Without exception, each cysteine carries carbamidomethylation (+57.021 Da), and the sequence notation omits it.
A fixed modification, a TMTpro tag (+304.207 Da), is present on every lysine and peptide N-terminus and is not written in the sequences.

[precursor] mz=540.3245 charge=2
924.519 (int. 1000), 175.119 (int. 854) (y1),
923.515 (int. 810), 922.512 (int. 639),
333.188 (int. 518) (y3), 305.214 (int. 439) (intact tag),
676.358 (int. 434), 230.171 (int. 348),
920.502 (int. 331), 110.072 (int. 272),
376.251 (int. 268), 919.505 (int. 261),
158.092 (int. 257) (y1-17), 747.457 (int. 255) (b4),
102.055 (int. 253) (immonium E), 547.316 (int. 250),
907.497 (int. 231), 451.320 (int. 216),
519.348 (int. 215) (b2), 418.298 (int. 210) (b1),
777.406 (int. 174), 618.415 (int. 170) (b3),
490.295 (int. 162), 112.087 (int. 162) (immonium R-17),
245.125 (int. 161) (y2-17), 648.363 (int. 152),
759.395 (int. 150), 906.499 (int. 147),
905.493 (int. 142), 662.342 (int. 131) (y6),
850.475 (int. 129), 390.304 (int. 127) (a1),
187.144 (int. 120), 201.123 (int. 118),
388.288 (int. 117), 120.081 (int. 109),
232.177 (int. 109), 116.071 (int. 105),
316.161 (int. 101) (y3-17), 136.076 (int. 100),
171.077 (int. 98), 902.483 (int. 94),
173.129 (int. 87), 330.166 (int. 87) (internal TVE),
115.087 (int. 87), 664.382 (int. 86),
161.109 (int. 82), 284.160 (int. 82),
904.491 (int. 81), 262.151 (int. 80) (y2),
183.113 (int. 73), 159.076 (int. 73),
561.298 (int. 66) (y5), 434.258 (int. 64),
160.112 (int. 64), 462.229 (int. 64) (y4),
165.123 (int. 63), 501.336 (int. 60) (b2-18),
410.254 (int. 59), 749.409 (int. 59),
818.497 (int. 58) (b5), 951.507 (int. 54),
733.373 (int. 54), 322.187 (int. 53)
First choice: ITVEASR
Probability: 99%
PTMs: only the fixed ones; Molecular formula: C40[13C]7H83N11[15N]2O15; Calculated mass: 1078.6307 Da; Mass error: +3.5 ppm; Matched intensity: 34%; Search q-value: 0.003; Neutral mass: 1078.634 Da; Order taken from the database: none

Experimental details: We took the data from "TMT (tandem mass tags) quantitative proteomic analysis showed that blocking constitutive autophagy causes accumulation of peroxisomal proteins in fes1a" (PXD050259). Organism(s): Arabidopsis thaliana. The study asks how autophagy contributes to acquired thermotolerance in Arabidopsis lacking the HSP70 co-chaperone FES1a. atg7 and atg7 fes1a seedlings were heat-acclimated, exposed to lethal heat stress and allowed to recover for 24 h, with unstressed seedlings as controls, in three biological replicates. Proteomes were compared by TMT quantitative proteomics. Sample conditions: material: seedlings; medium: MS solid medium. Digestion: trypsin. Run on Q Exactive HF, fragmented with HCD.